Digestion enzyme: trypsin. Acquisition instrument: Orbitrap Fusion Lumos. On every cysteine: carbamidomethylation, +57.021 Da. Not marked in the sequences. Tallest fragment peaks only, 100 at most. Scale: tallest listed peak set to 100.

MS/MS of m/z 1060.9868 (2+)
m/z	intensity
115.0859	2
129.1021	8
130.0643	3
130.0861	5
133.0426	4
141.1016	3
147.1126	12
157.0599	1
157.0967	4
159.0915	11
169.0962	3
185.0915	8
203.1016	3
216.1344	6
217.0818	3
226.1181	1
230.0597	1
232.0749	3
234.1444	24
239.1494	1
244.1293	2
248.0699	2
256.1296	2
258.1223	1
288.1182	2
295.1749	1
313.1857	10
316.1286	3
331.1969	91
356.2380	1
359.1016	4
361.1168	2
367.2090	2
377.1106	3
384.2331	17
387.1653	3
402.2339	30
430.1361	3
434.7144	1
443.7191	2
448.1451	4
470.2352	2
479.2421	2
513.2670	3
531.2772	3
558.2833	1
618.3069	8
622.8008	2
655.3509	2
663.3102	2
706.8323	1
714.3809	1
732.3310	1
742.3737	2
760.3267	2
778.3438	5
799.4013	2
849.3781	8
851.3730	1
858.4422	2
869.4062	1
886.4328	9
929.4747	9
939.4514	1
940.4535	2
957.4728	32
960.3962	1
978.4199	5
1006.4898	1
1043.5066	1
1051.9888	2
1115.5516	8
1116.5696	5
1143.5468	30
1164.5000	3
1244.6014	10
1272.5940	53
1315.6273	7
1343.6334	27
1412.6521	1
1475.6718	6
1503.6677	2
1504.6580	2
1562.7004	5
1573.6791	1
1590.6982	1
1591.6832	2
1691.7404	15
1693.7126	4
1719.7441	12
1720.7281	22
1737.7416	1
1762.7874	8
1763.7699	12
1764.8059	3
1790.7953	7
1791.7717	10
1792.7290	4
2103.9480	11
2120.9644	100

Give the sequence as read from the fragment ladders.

In neutral form, the 2+ precursor at m/z 1060.9868 has a mass of 2119.959 Da.

The y ladder begins at 19.018 (water plus a proton) and is read from the C-terminus:
y1 147.1126: +128.0948 = K
y2 234.1444: +87.0318 = S
y3 331.1969: +97.0525 = P
y4 402.2339: +71.0370 = A
y5 531.2772: +129.0433 = E
y6 618.3069: +87.0297 = S
y7 778.3438: +160.0369 = C(+57.02)
y8 849.3781: +71.0343 = A
y9 978.4199: +129.0418 = E
y10 1164.5000: +186.0801 = W
y? 1737.7416: +573.2416 = a stretch that the mass alone does not identify
Intact peptide (MH+) less the final y ion: 383.22 = a stretch that the mass alone does not identify

Reading the b ions from the N-terminus, with a proton (1.007) as the start:
b? 384.2331: +383.2258 = a stretch that the mass alone does not identify
b? 655.3509: +271.1178 = tentatively D + R, order unknown
b? 742.3737: +87.0228 = S
b? 799.4013: +57.0276 = G
b? 886.4328: +87.0315 = S
b? 957.4728: +71.0400 = A
b? 1143.5468: +186.0740 = W
b? 1272.5940: +129.0472 = E
b? 1343.6334: +71.0394 = A
b? 1503.6677: +160.0343 = C(+57.02)
b? 1590.6982: +87.0305 = S
b? 1719.7441: +129.0459 = E
b? 1790.7953: +71.0512 = A
Going from the last b ion to the whole peptide (MH+ minus water): 312.16 = a stretch that the mass alone does not identify

What the steps support is {383.2258}{271.1178}SGSAWEACSEAPSK; they leave the rest open.

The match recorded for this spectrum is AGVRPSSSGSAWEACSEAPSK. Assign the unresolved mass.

AGVR accounts for the 383.2258 gap (calc. 383.228).
PSS accounts for the 271.1178 gap (calc. 271.117).
Calculated mass 2119.959 Da; observed 2119.959 Da.

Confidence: almost certain
Fragment assignments:
- 129.1021: y1-H2O
- 130.0861: y1-NH3
- 133.0426: Imm-C(cam)
- 141.1016: int AP-CO
- 147.1126: y1
- 157.0967: int GV
- 159.0915: Imm-W
- 169.0962: int AP
- 185.0915: int PS
- 216.1344: y2-H2O
- 217.0818: int SE
- 230.0597: int CS-H2O
- 232.0749: int AC
- 234.1444: y2
- 248.0699: int CS
- 256.1296: int APS
- 258.1223: int AW
- 288.1182: int SEA
- 313.1857: y3-H2O
- 316.1286: int WE
- 331.1969: y3
- 356.2380: a4
- 359.1016: int CSE-H2O
- 361.1168: int EAC
- 367.2090: b4-NH3
- 377.1106: int CSE
- 384.2331: b4
- 387.1653: int AWE
- 402.2339: y4
- 434.7144: b10-H2O^2+
- 443.7191: b10^2+
- 470.2352: b11-H2O^2+
- 479.2421: b11^2+
- 513.2670: y5-H2O
- 531.2772: y5
- 618.3069: y6
- 655.3509: b7
- 663.3102: b14-H2O^2+
- 742.3737: b8
- 760.3267: y7-H2O
- 778.3438: y7
- 799.4013: b9
- 849.3781: y8
- 851.3730: b17-H2O^2+
- 858.4422: a10
- 869.4062: b10-NH3
- 886.4328: b10
- 929.4747: a11
- 939.4514: b11-H2O
- 940.4535: b11-NH3
- 957.4728: b11
- 960.3962: y9-H2O
- 978.4199: y9
- 1051.9888: precursor-H2O^2+
- 1115.5516: a12
- 1143.5468: b12
- 1164.5000: y10
- 1244.6014: a13
- 1272.5940: b13
- 1343.6334: b14
- 1475.6718: a15
- 1503.6677: b15
- 1562.7004: a16
- 1573.6791: b16-NH3
- 1590.6982: b16
- 1691.7404: a17
- 1719.7441: b17
- 1720.7281: y17-NH3
- 1737.7416: y17
- 1762.7874: a18
- 1790.7953: b18
- 2120.9644: precursor